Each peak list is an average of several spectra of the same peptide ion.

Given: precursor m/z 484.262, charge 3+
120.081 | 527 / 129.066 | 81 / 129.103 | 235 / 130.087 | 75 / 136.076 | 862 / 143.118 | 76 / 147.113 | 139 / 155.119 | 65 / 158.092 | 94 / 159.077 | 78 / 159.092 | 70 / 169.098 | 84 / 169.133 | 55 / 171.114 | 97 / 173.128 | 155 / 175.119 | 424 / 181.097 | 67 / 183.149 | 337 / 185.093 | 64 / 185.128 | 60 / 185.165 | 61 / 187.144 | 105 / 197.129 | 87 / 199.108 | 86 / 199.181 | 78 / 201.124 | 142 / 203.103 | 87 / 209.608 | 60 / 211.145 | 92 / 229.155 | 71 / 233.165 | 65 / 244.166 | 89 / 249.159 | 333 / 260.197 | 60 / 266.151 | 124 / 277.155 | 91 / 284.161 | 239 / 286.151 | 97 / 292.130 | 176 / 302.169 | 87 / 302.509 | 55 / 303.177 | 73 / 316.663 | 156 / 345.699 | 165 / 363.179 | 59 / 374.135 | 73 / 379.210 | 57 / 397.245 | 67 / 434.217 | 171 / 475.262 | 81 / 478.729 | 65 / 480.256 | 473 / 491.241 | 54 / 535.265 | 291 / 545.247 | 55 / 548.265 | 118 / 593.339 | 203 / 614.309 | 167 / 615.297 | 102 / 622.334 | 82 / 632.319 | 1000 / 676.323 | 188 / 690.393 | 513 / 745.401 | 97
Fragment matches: y5 = 632.319; imm Y = 136.076; y1 = 175.119; internal LP-CO = 183.149; internal LY-CO = 249.159; y4 = 535.265; b3-H2O = 284.161; internal YQ = 292.130; y3 = 434.217; y5-H2O = 614.309; y5++ = 316.663; a2 = 173.128; b2 = 201.124; y5-NH3 = 615.297; y6 = 745.401; y2-NH3 = 286.151; internal PT-CO = 171.114; y1-NH3 = 158.092; internal LP = 211.145; internal LY = 277.155; b3 = 302.169; internal PT = 199.108; y2 = 303.177; internal PT-H2O = 181.097; b4-H2O = 397.245
Potential peptides:
1. LSTLYQLPTMQR 99%
PTMs: none
Molecular formula: C64H107N17O19S
Theoretical neutral mass: 1449.7650 Da
Intensity explained: 54%
Bonds covered: 8 of 11
Source protein: Transcription-repair-coupling factor (mfd, P30958)
Taxon: Escherichia coli
Order not fixed by the main ion series: L1-S2, L4-Q6

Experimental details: The sample was sourced from Escherichia coli. Fragment ions were generated by HCD.